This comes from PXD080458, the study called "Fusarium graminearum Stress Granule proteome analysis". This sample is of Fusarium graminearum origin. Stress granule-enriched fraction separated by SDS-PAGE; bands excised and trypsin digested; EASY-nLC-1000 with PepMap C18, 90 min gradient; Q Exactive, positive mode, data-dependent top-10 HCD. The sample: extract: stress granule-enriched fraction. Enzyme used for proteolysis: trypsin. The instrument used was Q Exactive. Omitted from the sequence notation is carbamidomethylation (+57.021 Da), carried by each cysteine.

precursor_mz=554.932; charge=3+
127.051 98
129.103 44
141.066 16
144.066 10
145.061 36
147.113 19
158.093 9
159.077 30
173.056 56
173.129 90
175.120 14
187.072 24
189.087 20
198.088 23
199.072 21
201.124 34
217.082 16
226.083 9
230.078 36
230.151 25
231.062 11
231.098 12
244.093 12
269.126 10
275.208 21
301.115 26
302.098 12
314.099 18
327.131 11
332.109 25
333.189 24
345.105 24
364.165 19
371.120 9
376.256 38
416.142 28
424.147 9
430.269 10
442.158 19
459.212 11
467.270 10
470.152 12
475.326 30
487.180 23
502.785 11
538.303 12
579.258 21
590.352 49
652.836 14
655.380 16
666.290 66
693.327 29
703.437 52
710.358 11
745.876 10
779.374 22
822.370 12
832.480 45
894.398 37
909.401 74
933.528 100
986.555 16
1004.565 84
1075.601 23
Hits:
* GDADDNAATEIDVTKK (prob. 99%)
Elemental formula: C67H111N19O30
Backbone bonds with an ion: 13 of 15
Source protein: Large ribosomal subunit protein uL3 (FUG_LOCUS356279, A0A2H3FGC8)
Residues: 289-304
Measured neutral mass: 1661.774 Da
Fragment ions: 129.103 is y1-H2O, 145.061 is a2, 147.113 is y1, 173.056 is b2, 226.083 is b3-H2O, 244.093 is b3, 275.208 is y2, 301.115 is int DNA, 302.098 is int DAD, 345.105 is int DDN, 376.256 is y3, 416.142 is int ADDN, 459.212 is int TEID, 467.270 is y8++, 475.326 is y4, 502.785 is y9++, 538.303 is y10++, 590.352 is y5, 652.836 is y12++, 703.437 is y6, 710.358 is y13++, 745.876 is y14++, 832.480 is y7, 933.528 is y8, 986.555 is y9-H2O, 1004.565 is y9, 1075.601 is y10
Likely interfering peptide: DTDLSMDGTR/2 at m/z 555.74, with 175.120 is y1, 217.082 is b2, 332.109 is b3, 333.189 is y3, 579.258 is y5, 666.290 is y6, 779.374 is y7, 894.398 is y8